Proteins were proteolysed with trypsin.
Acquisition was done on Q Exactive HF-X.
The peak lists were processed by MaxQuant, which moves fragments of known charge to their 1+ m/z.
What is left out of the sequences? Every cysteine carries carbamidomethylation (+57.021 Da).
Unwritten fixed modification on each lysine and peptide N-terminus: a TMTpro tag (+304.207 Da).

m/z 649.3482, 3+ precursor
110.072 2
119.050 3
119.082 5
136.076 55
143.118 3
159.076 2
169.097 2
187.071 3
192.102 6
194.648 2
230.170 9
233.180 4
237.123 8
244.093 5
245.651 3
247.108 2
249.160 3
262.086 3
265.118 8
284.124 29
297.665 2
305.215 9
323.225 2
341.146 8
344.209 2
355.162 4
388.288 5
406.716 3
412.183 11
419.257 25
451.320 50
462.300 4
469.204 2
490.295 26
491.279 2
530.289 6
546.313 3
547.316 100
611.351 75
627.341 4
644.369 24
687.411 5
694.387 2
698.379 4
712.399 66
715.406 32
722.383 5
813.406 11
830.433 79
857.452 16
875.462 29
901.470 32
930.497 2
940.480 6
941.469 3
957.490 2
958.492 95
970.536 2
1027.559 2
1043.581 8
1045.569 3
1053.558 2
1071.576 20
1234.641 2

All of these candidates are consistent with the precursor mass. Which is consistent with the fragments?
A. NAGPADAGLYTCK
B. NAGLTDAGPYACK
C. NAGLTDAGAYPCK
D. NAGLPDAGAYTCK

It is A, NAGPADAGLYTCK. Matched b and y ions per candidate: 15 for A, 5 for B, 5 for C and 9 for D.

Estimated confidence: 99%
Assigned peaks:
m/z 451.32: y(1)
m/z 611.35: y(2)
m/z 712.40: y(3)
m/z 875.46: y(4)
m/z 1045.57: y(6)
m/z 419.26: b(1)
m/z 490.30: b(2)
m/z 547.32: b(3)
m/z 644.37: b(4)
m/z 715.41: b(5)
m/z 830.43: b(6)
m/z 901.47: b(7)
m/z 958.49: b(8)
m/z 1071.58: b(9)
m/z 1234.64: b(10)
m/z 297.67: y(2)-NH3++
m/z 694.39: y(3)-H2O
m/z 857.45: y(4)-H2O
m/z 970.54: y(5)-H2O
m/z 1027.56: y(6)-H2O
m/z 530.29: b(3)-NH3
m/z 627.34: b(4)-NH3
m/z 698.38: b(5)-NH3
m/z 813.41: b(6)-NH3
m/z 940.48: b(8)-H2O
m/z 941.47: b(8)-NH3
m/z 1053.56: b(9)-H2O
m/z 462.30: a(2)
m/z 687.41: a(5)
m/z 930.50: a(8)
m/z 1043.58: a(9)
m/z 159.08: internal-AD-CO
m/z 169.10: internal-PA
m/z 187.07: internal-AD
m/z 237.12: internal-YT-CO
m/z 244.09: internal-DAG
m/z 247.11: internal-YT-H2O
m/z 262.09: internal-TC
m/z 265.12: internal-YT
m/z 284.12: internal-PAD
m/z 341.15: internal-GPAD
m/z 355.16: internal-PADA
m/z 412.18: internal-PADAG
m/z 136.08: immonium Y
m/z 305.22: intact tag